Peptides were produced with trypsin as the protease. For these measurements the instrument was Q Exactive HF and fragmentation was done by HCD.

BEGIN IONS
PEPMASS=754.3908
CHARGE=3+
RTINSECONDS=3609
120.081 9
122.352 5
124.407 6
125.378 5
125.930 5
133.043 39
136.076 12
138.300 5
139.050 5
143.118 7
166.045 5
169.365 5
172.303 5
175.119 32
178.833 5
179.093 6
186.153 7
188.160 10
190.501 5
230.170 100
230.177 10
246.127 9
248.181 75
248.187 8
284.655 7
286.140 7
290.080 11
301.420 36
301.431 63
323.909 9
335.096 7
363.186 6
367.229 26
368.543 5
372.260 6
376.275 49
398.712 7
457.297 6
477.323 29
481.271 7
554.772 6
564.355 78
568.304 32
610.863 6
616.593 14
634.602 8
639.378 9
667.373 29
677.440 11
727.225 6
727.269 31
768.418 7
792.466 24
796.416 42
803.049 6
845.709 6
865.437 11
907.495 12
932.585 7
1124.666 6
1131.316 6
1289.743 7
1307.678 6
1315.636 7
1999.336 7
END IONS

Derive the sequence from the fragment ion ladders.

Taking the precursor at m/z 754.3908 with its charge of 3+, we get a neutral mass of 2260.151 Da.

The y series is read from the C-terminus and starts from water plus a proton (19.018):
y1 376.275: +357.257 = K(+229.16)
y2 477.323: +101.048 = T
y3 564.355: +87.032 = S
y4 677.440: +113.085 = L/I
y5 792.466: +115.026 = D
y6 907.495: +115.029 = D
Gap between the last y ion and the whole peptide (MH+): 1353.66 = an open gap

Reading the b ions from the N-terminus, with a proton (1.007) as the start:
b1 367.229: +366.222 = H with the terminal +229.16
b2 481.271: +114.042 = N
b3 568.304: +87.033 = S
b4 667.373: +99.069 = V
b5 796.416: +129.043 = E

b 796.416 plus y 907.495 differs from the neutral mass plus two protons by 558.25 = an open gap

Putting the steps together: [TMT6plex]-HNSVE[gap 558.25]DDLSTK[TMT6plex]. This is not a full sequence. L = Leu or Ile.

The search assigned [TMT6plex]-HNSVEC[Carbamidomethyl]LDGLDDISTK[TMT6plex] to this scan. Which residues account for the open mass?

558.25 Da is C[Carbamidomethyl]LDGL, whose residues add up to 558.247.
Calculated mass 2260.141 Da; observed 2260.151 Da.

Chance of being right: 99%
Annotated peaks: whole tag 230.170 | y3 564.355 | y1 376.275 | b5 796.416 | imm. C(cam) 133.043 | b3 568.304 | y2 477.323 | b4 667.373 | b1 367.229 | y5 792.466 | y6 907.495 | y4 677.440 | a4 639.378 | b5²⁺ 398.712 | a5 768.418 | b3²⁺ 284.655 | b2 481.271 | int. LDG 286.140